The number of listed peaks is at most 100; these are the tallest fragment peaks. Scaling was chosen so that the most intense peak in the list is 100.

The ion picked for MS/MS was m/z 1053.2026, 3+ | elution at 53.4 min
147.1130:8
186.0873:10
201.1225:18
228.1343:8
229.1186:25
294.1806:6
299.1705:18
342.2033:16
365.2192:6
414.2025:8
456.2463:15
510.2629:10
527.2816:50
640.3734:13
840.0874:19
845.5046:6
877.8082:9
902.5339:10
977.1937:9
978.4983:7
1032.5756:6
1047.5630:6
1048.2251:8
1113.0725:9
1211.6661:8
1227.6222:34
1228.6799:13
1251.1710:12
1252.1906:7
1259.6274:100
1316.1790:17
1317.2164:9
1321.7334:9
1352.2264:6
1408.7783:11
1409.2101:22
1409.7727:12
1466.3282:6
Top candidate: DLLNALPNM[Oxidation]FTNTRETHSALGPALQAAFK 90%
PTMs: oxidation on M9
Molecular formula: C139H221N39O43S
Explained intensity: 57%
Source protein: Protein transport protein Sec24B (SEC24B, O95487)
Protein positions: 771-799
Observed mass: 3156.586 Da
Fragment ions: {"y23(2+)": 1259.63, "b5": 527.28, "b2": 229.12, "a2": 201.12, "int LNA": 299.17, "y24(2+)": 1316.18, "b3": 342.20, "b4": 456.25, "b6": 640.37, "b5-NH3": 510.26, "int NA": 186.09, "int LN": 228.13, "y1": 147.11, "y8": 845.50, "y3": 365.22, "y2": 294.18}

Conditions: Sample from Homo sapiens. Digested with trypsin. The spectra were recorded with HCD fragmentation.